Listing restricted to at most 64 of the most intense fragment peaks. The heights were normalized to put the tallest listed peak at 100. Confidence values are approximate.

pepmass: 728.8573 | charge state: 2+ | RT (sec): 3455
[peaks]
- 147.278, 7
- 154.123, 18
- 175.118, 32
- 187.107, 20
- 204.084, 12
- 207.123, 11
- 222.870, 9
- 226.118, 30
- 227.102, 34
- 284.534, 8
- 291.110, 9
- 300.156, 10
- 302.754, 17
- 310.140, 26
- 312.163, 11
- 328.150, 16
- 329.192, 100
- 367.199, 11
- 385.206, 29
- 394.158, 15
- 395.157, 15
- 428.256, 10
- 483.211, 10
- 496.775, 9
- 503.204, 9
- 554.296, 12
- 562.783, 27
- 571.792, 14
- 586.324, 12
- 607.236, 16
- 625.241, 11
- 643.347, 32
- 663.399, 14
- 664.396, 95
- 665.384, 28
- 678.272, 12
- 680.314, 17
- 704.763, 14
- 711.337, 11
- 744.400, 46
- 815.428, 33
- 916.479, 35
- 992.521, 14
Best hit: QGEPETATGGTVPGR - 0.99
Precursor mass error: +3.2 ppm; Protein match: Mce/MlaD domain-containing protein (CHLRE_09g395028v5, A0A2K3DEI5); Location: 409-423; Observed mass: 1455.700 Da
What each peak is: 175.118 = y1; 329.192 = y3; 428.256 = y4; 586.324 = y6; 643.347 = y7; 744.400 = y8; 815.428 = y9; 916.479 = y10; 571.792 = y12++; 312.163 = y3-NH3; 562.783 = y12-H2O++; 395.157 = b4-NH3; 625.241 = b6-NH3; 227.102 = internal EP; 310.140 = internal PET-H2O; 328.150 = internal PET

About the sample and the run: Sample origin: Chlamydomonas reinhardtii. Recorded for this sample: material: cells; extract: N-terminal peptides enriched by strong cation exchange; mix: wild type (light label) and metacaspase mutant (heavy label). Proteolysis: trypsin. MS2 spectra: HCD, acquired on Q Exactive HF.